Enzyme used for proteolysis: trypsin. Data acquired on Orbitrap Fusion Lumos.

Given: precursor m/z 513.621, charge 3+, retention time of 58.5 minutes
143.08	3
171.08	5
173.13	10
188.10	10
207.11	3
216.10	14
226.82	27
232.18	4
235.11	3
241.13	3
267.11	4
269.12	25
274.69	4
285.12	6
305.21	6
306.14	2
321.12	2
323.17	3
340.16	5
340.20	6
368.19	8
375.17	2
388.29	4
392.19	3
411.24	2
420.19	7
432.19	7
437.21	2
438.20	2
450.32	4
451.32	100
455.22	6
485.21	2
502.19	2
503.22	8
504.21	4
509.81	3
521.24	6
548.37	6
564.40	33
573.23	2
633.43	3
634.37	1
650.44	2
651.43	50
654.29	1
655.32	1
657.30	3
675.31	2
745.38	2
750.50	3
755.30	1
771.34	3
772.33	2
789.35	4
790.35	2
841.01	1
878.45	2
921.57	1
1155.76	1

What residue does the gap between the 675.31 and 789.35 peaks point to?
That is a gap of 114.04, so it matches asparagine (N) (residue mass 114.04).

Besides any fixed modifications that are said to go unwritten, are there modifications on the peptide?
Yes. Present: a TMTpro tag on K12.

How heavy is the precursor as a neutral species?
Mass (neutral) 1537.841 Da, computed as (m/z − 1.00728) × 3.

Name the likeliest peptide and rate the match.
NTSFAPGNVSIK(+304.21)
ID confidence: very high, 99%
Next best: none

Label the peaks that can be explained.
451.32 y1, 564.40 y2, 651.43 y3, 750.50 y4, 921.57 y6, 509.81 y7++, 216.10 b2, 521.24 b5, 675.31 b7, 789.35 b8, 633.43 y3-H2O, 285.12 b3-H2O, 432.19 b4-H2O, 503.22 b5-H2O, 504.21 b5-NH3, 657.30 b7-H2O, 771.34 b8-H2O, 772.33 b8-NH3, 188.10 a2, 207.11 internal-SF-CO, 235.11 internal-SF, 269.12 internal-PGN, 306.14 internal-SFA, 340.16 internal-APGN, 368.19 internal-PGNV, 455.22 internal-PGNVS, 305.21 tag ion

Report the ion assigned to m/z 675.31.
m/z 675.31, ion b7, the first 7 residues (NTSFAPG), charge 1+.